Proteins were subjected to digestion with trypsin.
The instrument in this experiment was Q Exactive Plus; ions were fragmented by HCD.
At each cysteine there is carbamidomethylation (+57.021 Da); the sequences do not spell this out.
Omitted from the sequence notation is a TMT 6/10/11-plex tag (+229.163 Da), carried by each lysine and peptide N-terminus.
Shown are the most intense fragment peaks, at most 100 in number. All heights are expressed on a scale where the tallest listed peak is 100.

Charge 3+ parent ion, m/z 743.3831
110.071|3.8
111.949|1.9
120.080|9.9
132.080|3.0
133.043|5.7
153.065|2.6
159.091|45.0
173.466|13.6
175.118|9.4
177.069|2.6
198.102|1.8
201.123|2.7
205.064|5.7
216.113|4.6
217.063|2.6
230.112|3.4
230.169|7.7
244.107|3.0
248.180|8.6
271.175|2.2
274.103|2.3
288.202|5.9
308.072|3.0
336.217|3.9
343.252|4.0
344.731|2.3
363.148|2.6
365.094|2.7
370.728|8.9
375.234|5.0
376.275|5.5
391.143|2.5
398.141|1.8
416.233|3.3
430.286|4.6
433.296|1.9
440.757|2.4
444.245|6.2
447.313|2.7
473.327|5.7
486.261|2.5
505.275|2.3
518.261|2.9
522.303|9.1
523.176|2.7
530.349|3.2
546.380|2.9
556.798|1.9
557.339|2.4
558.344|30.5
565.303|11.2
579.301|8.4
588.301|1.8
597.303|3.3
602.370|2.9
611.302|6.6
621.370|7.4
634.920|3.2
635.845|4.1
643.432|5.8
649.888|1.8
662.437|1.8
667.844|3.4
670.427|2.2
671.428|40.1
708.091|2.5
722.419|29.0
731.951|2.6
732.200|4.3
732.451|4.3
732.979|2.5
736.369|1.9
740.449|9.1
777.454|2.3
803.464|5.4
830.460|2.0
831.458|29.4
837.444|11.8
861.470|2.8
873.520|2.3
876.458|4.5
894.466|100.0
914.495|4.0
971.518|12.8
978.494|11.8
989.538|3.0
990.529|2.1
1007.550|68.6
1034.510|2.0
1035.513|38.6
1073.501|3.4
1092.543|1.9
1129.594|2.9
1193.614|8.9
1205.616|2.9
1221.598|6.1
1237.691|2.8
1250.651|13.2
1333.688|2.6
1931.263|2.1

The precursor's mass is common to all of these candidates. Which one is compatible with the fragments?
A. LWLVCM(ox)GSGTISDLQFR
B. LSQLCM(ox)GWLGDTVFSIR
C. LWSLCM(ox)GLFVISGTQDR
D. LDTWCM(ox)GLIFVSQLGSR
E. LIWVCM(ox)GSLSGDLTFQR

Option B: LSQLCM(ox)GWLGDTVFSIR. Totals of matched b and y ions: 2 for A, 18 for B, 2 for C, 2 for D and 2 for E.

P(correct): 99%
Peak annotations: {"894.466": "y8", "1007.550": "y9", "159.091": "immonium W", "671.428": "b4", "1035.513": "b7", "558.344": "b3", "831.458": "b5", "722.419": "y6", "1250.651": "y11", "971.518": "b7-64", "837.444": "y7", "978.494": "b6", "120.080": "immonium F", "175.118": "y1", "522.303": "y4", "230.169": "whole tag", "621.370": "y5", "1221.598": "b8", "288.202": "y2", "643.432": "a4", "133.043": "immonium C(cam)", "205.064": "int. M(ox)G", "803.464": "a5", "375.234": "y3", "216.113": "int. GW-28", "430.286": "b2", "876.458": "y8-18", "914.495": "b6-64", "343.252": "b1", "530.349": "a3", "308.072": "int. CM(ox)", "989.538": "y9-18", "244.107": "int. GW", "365.094": "int. CM(ox)G", "201.123": "int. TV", "177.069": "int. M(ox)G-28", "1333.688": "y12-64", "391.143": "int. M(ox)GW", "274.103": "int. GDT", "505.275": "y4-17", "271.175": "y2-17", "990.529": "y9-17"}